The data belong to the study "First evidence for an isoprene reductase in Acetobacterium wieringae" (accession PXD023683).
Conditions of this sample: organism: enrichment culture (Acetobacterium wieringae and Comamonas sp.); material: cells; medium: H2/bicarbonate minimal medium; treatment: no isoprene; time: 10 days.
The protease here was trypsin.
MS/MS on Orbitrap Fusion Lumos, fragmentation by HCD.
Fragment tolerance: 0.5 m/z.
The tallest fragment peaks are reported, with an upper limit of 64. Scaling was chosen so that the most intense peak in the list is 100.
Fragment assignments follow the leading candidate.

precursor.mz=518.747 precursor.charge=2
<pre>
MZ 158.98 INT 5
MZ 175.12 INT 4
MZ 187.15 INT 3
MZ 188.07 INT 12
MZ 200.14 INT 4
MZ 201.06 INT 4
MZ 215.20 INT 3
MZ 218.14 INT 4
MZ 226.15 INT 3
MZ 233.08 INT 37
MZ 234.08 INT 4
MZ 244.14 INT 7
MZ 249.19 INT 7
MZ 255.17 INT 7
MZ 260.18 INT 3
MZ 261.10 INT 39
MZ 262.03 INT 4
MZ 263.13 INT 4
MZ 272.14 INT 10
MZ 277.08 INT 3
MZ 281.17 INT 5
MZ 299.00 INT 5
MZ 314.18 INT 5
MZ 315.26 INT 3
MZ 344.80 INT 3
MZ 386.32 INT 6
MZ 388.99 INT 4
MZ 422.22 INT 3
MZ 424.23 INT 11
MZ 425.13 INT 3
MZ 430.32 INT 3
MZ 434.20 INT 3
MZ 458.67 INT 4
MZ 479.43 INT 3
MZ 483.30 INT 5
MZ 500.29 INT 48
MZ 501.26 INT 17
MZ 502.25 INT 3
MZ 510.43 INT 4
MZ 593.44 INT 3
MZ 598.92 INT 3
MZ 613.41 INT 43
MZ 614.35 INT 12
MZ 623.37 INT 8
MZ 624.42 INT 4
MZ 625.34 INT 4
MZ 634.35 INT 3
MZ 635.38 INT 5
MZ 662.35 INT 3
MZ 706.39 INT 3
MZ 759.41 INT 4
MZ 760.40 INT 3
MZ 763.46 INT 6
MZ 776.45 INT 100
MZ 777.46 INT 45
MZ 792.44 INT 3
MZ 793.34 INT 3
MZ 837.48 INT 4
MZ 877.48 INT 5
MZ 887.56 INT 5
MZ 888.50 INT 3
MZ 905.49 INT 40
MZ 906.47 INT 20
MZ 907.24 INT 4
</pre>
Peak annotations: 175.12 [y1 +R] | 272.14 [y2 +P] | 386.32 [y3 +N] | 500.29 [y4 +N] | 613.41 [y5 +I] | 776.45 [y6 +Y] | 905.49 [y7 +E] | 261.10 [b2 +ME] | 424.23 [b3 +Y] | 255.17 [y2-NH3] | 483.30 [y4-NH3] | 759.41 [y6-NH3] | 887.56 [y7-H2O] | 634.35 [b5-NH3] | 233.08 [a2] | 623.37 [a5] | 425.13 [b3+i] | 501.26 [y4+i] | 614.35 [y5+i] | 760.40 [y6-NH3+i] | 777.46 [y6+i] | 906.47 [y7+i]
Ranked matches: {"MEYINNPR": "99%"}
PTMs: none; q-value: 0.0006; Measured neutral mass: 1035.479 Da